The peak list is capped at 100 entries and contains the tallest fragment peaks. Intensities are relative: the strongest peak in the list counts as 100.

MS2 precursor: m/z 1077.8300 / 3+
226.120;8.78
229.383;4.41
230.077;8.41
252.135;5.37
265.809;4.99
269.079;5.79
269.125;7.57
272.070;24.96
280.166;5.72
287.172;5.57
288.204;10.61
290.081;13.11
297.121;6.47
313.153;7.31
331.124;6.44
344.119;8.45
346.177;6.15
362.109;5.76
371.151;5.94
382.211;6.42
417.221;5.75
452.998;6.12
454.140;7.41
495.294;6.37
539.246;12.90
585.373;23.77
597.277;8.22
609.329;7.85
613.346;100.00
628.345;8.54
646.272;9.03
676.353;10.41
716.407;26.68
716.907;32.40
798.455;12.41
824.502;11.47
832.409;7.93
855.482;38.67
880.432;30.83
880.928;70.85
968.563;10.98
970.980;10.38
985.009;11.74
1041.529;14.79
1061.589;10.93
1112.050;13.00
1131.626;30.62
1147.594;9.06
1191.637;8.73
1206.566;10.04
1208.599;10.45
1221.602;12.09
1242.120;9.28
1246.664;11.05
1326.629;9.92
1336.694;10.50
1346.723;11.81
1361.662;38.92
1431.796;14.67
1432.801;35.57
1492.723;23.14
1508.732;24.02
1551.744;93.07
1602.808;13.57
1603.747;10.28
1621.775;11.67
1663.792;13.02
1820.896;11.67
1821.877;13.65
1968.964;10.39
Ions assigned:
- b2-H2O, 272.070
- b2, 290.081
- internal SQD, 331.124
- y3, 417.221
- y5, 613.346
- y7, 798.455
- y8, 855.482
- y9, 968.563
- y18²⁺, 1041.529
- y10, 1131.626
- y23²⁺, 1242.120
- y11, 1246.664
- y12, 1361.662
- y13, 1492.723
- y14-H2O, 1603.747
- y14, 1621.775
- y16, 1821.877
- y17, 1968.964
Ranked matches:
  EC[Carbamidomethyl]SQDESTAAAIFTVQ[Deamidated]MDDYLGGKPVQNR - highly likely, 95%
Formula: C135H211N37O51S2; Share of listed intensity explained: 35%; Cleavages seen: 15 of 28; Protein: Scinderin (SCIN, Q9Y6U3); Position in protein: 69-97; Species: Homo sapiens; Neutral mass: 3230.468 Da; Order not fixed by the main ion series: E1-C2, S3-E6, S7-A11, T14-V15, G23-K24, P25-V26, Q27-R29

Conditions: organism=Homo sapiens. Digest: trypsin. Fragmented using HCD.